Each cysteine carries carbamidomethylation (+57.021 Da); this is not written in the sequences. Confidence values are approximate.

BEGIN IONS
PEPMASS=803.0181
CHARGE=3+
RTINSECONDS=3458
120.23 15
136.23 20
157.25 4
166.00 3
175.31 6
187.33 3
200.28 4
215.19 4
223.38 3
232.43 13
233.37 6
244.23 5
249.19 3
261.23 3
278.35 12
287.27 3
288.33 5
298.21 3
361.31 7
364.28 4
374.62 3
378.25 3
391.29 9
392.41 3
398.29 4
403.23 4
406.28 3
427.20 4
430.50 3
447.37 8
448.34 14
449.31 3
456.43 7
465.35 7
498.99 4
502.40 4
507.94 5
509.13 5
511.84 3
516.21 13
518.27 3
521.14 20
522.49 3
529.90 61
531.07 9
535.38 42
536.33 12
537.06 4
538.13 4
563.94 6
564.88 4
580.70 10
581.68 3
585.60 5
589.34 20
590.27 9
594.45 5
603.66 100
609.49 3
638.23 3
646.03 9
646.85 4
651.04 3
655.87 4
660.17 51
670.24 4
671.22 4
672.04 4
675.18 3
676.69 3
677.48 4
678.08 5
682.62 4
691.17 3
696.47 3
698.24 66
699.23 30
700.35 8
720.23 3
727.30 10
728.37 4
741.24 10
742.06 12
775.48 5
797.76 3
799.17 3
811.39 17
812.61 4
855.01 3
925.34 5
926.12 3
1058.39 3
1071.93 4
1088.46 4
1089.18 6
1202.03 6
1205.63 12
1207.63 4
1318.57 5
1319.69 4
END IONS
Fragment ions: 175.31 [y1], 232.43 [y2], 361.31 [y3], 448.34 [y4], 535.38 [y5], 698.24 [y6], 811.39 [y7], 675.18 [y11++], 298.21 [b2], 427.20 [b3], 727.30 [b5], 1058.39 [b8], 529.90 [b8++], 1205.63 [b9], 603.66 [b9++], 1318.57 [b10], 660.17 [b10++], 741.24 [b11++], 855.01 [b13++], 120.23 [imm. F], 136.23 [imm. Y], 449.31 [y4 isotope], 536.33 [y5 isotope], 699.23 [y6 isotope], 728.37 [b5 isotope], 1319.69 [b10 isotope]
Matches:
* CHEHYTTEFLYNLYSSEGR via the M+1 peak, 80%
* CHEHYTTEFLYN(deam)LYSSEGR, 5%
The 1 Da shift has two readings: isotope or deamidation.
Organism: Mus musculus
Precursor neutral mass: 2406.032 Da (M+1 peak)

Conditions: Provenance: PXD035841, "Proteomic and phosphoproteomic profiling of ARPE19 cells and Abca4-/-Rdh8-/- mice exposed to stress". Organisms in this study: Homo sapiens and Mus musculus. Experimental condition: genotype: Abca4-/-Rdh8-/- double knockout; material: retina. The protease used was trypsin. Instrument and fragmentation method: Orbitrap Fusion Lumos, HCD. Fragment masses are of low resolution, good to about 0.5 m/z.